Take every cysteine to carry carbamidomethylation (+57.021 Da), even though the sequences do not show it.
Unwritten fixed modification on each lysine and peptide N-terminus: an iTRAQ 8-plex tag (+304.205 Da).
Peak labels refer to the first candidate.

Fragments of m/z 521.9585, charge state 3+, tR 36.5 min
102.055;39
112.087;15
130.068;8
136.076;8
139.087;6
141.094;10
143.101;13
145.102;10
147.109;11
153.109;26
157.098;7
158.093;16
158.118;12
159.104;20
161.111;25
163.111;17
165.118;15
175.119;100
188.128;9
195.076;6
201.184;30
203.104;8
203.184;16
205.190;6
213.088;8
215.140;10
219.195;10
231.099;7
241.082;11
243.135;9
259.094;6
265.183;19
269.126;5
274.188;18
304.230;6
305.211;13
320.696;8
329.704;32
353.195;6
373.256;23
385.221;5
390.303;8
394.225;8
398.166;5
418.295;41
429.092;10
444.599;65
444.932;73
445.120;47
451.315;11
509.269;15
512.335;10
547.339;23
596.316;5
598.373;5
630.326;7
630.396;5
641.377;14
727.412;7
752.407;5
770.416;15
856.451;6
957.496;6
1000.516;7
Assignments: E immonium = 102.06; R-NH3 immonium = 112.09; y1-NH3 = 158.09; y1 = 175.12; y4++ = 265.18; y2 = 274.19; tag ion = 305.21; y5-H2O++ = 320.70; y5++ = 329.70; y3 = 373.26; y6-H2O++ = 385.22; a1 = 390.30; y6++ = 394.23; b1 = 418.30; y8++ = 509.27; y4-NH3 = 512.34; b2 = 547.34; b7++ = 596.32; y5-NH3 = 641.38; y6-NH3 = 770.42; y8-NH3 = 1000.52
Top candidate: LETEEERVVR (prob. 99%)
PTMs: only the fixed ones
Elemental formula: C59[13C]7H114N19[15N]O23
Theoretical neutral mass: 1562.8571 Da
Share of listed intensity explained: 42%
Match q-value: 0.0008
Neutral mass: 1562.854 Da

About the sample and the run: The sample material stems from Rattus rattus. Cleavage enzyme: trypsin. Run on LTQ Orbitrap Velos, fragmented with HCD.